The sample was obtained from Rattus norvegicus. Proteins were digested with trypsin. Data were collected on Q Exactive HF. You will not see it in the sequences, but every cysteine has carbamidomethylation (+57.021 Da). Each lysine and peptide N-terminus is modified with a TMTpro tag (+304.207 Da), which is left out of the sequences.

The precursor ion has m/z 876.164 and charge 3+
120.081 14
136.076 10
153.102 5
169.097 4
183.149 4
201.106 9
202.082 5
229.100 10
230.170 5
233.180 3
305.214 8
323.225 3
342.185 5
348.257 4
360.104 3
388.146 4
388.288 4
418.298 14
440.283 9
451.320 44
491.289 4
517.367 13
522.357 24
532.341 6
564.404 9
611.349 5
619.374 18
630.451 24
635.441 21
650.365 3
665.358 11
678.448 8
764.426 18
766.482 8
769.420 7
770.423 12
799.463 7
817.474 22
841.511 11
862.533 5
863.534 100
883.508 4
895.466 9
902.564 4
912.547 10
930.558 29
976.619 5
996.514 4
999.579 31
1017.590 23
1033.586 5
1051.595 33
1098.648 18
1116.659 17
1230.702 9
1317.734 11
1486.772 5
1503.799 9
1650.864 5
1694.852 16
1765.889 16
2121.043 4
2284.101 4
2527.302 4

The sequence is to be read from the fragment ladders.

The precursor at m/z 876.164, charge 3+, has a neutral mass of 2625.470 Da.

The y series goes from the C-terminus, and its starting value is water plus a proton (19.018):
y1 451.320: +432.302 = K(+304.21)
y2 522.357: +71.037 = A
y3 635.441: +113.084 = L/I
y4 766.482: +131.041 = M
y5 863.534: +97.052 = P
y6 976.619: +113.085 = L/I
From the last y ion to the whole peptide (MH+): 1649.86 = a gap that this step does not resolve

b series from the N-terminal end, starting value H+ (1.007):
b1 418.298: +417.291 = L/I with the terminal +304.21
b2 532.341: +114.043 = N
b3 619.374: +87.033 = S
b5 817.474: +198.100 = maybe P + T; order not shown
b6 930.558: +113.084 = L/I
b7 1017.590: +87.032 = S
b8 1116.659: +99.069 = V
b9 1230.702: +114.043 = N
b10 1317.734: +87.032 = S
b? 1503.799: +186.065 = maybe W, or A + D, or E + G; order not shown
b? 1650.864: +147.065 = F

Sequence with mass gaps: LNS<gap 198.100>LSVNS<gap 186.065>FLPMLAK. Any L could be I.

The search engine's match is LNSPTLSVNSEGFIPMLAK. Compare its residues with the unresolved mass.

198.100 = PT (calculated 198.100)
186.065 = EG (calculated 186.064)
Total: 2625.470 Da calculated, 2625.470 Da from the precursor.

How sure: near certain
What each peak is: 120.081 is imm. F, 201.106 is int(PM-CO), 202.082 is int(NS), 229.100 is int(PM), 305.214 is cleaved tag, 342.185 is int(IPM), 388.146 is int(NSEG), 418.298 is b1, 451.320 is y1, 522.357 is y2, 532.341 is b2, 619.374 is b3, 635.441 is y3, 766.482 is y4, 799.463 is b5-H2O, 817.474 is b5, 863.534 is y5, 902.564 is a6, 912.547 is b6-H2O, 930.558 is b6, 976.619 is y6, 999.579 is b7-H2O, 1017.590 is b7, 1098.648 is b8-H2O, 1116.659 is b8, 1230.702 is b9, 1317.734 is b10, 1486.772 is b12-NH3, 1503.799 is b12, 1650.864 is b13